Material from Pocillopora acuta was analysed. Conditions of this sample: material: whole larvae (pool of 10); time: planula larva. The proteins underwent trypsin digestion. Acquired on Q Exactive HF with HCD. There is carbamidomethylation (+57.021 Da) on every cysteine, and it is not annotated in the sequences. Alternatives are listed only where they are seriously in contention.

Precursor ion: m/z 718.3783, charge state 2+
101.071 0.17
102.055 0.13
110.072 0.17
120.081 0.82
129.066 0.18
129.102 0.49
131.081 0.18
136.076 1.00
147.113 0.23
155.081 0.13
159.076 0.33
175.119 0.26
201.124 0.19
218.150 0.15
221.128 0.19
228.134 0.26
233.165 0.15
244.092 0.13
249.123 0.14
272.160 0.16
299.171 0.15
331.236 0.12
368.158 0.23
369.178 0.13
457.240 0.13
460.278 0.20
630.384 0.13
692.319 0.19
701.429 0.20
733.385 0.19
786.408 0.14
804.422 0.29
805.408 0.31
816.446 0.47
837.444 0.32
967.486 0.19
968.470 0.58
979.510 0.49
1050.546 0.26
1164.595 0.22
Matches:
  SALNAYDAAVEIAK (confidence 99%)
Calculated mass: 1434.7355 Da
Mass error: +4.6 ppm
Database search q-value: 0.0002
Order taken from the database: S1-A2, D7-A8, A9-V10
Annotation:
102.055  Imm-E
129.102  y1-H2O
131.081  a2
136.076  Imm-Y
147.113  y1
159.076  b2
201.124  y2-NH3
218.150  y2
228.134  internal LN
272.160  b3
299.171  internal ALN
331.236  y3
369.178  b4-NH3
457.240  b5
460.278  y4
630.384  y6
816.446  y8
979.510  y9
1050.546  y10
1164.595  y11